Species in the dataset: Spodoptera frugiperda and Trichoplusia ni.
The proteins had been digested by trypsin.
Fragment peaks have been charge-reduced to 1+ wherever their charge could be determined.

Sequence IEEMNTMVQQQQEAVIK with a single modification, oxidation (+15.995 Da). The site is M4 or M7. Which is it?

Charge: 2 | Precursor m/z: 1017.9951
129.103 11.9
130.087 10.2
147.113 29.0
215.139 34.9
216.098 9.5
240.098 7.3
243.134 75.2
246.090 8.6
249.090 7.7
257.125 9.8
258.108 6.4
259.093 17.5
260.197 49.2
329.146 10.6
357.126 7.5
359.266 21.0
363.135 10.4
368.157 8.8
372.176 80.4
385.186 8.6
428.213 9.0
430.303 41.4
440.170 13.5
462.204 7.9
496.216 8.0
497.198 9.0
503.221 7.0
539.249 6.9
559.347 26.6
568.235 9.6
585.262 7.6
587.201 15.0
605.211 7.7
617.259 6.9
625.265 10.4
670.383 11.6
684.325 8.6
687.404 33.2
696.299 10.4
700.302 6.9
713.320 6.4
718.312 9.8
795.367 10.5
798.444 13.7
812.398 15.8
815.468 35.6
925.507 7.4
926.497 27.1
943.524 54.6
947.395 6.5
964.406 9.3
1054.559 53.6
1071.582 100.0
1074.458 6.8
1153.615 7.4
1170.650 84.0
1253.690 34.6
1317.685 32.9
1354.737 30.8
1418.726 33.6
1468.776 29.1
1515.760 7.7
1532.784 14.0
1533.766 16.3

The site is M7: IEEMNTM[Oxidation]VQQQQEAVIK. On the basis of y11 at 1317.685, y12 at 1418.726 and y13 at 1532.784, the site that fits is M7, not M4.

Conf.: 0.99
Interpreted peaks: 129.10: y1-H2O, 130.09: y1-NH3, 147.11: y1, 215.14: a2, 216.10: internal NT, 240.10: internal QE-H2O, 243.13: b2, 246.09: internal MN, 249.09: internal TM[Oxidation], 257.13: internal QQ, 258.11: internal QE, 259.09: internal EE, 260.20: y2, 329.15: internal QEA, 359.27: y3, 363.14: internal NTM[Oxidation], 372.18: b3, 385.19: internal QQQ, 428.21: internal QEAV, 430.30: y4, 462.20: internal NTM[Oxidation]V, 503.22: b4, 559.35: y5, 617.26: b5, 670.38: y6-NH3, 687.40: y6, 700.30: b6-H2O, 718.31: b6, 798.44: y7-NH3, 815.47: y7, 925.51: y8-H2O, 926.50: y8-NH3, 943.52: y8, 947.40: b8-NH3, 964.41: b8, 1054.56: y9-NH3, 1071.58: y9, 1074.46: b9-H2O, 1153.62: y10-NH3, 1170.65: y10, 1253.69: y11-CH4SO, 1317.69: y11, 1354.74: y12-CH4SO, 1418.73: y12, 1468.78: y13-CH4SO, 1515.76: y13-NH3, 1532.78: y13